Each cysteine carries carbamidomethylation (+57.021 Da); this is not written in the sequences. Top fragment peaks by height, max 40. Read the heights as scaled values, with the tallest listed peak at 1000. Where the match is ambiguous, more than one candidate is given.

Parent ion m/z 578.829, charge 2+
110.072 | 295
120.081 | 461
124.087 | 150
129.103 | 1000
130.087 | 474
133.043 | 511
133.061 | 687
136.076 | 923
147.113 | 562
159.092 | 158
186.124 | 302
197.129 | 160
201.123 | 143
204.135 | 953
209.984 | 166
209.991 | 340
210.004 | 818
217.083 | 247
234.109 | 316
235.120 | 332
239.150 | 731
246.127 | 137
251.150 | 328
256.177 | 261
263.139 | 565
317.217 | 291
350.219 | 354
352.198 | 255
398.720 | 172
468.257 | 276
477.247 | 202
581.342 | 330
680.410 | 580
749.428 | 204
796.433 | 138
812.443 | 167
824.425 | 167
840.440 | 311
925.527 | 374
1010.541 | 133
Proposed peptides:
  VRPDLVCLGK - 0.99
PTMs: only the fixed ones; Calculated mass: 1155.6434 Da; Matched intensity: 47%; Precursor neutral mass: 1155.643 Da
Identified fragments:
129.103 y(1)-H2O
130.087 y(1)-NH3
133.043 Imm-C(cam)
147.113 y(1)
186.124 y(2)-H2O
204.135 y(2)
239.150 b(2)-NH3
256.177 b(2)
317.217 y(3)
468.257 b(4)
477.247 y(4)
581.342 b(5)
680.410 b(6)
812.443 a(7)
840.440 b(7)
1010.541 b(9)

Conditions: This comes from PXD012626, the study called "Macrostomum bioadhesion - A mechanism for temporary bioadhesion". Taxonomy: Macrostomum lignano. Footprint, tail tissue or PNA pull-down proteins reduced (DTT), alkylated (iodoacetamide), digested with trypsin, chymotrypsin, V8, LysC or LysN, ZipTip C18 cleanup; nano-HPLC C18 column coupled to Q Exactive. Sample conditions: strain: DV1. Protease for the digest: trypsin. The instrument was Q Exactive, and the fragmentation method was HCD.